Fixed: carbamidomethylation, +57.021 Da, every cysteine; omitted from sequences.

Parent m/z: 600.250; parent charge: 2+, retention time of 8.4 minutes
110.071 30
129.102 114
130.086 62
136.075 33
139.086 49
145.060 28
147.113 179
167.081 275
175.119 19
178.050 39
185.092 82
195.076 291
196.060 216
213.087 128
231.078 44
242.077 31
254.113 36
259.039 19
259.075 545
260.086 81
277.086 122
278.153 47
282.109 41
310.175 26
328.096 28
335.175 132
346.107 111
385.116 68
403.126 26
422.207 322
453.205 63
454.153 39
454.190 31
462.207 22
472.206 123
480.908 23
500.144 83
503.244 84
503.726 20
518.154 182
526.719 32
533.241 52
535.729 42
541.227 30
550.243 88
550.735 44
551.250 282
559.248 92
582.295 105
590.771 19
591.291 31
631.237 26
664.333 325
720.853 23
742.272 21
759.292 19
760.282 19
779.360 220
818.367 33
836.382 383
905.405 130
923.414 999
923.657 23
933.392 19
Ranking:
1. EM(+15.99)SGDLESGMK (secure, 99%)
Mods: oxidation on M2
Molecular formula: C46H78N12O21S2
Monoisotopic mass: 1198.4846 Da
Matched intensity: 68%
Bonds covered: 10 of 10
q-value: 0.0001
Labelled peaks:
* 129.102 = y1-H2O
* 130.086 = y1-NH3
* 145.060 = int(SG)
* 147.113 = y1
* 213.087 = b2-CH4SO
* 242.077 = int(SGD-H2O)
* 259.075 = b2-H2O
* 260.086 = int(SGD)
* 277.086 = b2
* 278.153 = y2
* 335.175 = y3
* 346.107 = b3-H2O
* 403.126 = b4-H2O
* 422.207 = y4
* 453.205 = y9-H2O^2+
* 462.207 = y9^2+
* 503.726 = y10-CH4SO^2+
* 518.154 = b5-H2O
* 526.719 = y10-H2O^2+
* 533.241 = y5-H2O
* 535.729 = y10^2+
* 551.250 = y5
* 631.237 = b6-H2O
* 664.333 = y6
* 760.282 = b7-H2O
* 779.360 = y7
* 818.367 = y8-H2O
* 836.382 = y8
* 905.405 = y9-H2O
* 923.414 = y9

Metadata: The sample was obtained from Scophthalmus maximus. Sample details: material: liver lipid droplets; time: 48 hours post-injection; treatment: PBS injection (control). The proteins had been digested by trypsin. Fragmentation by HCD; spectra measured on Q Exactive HF.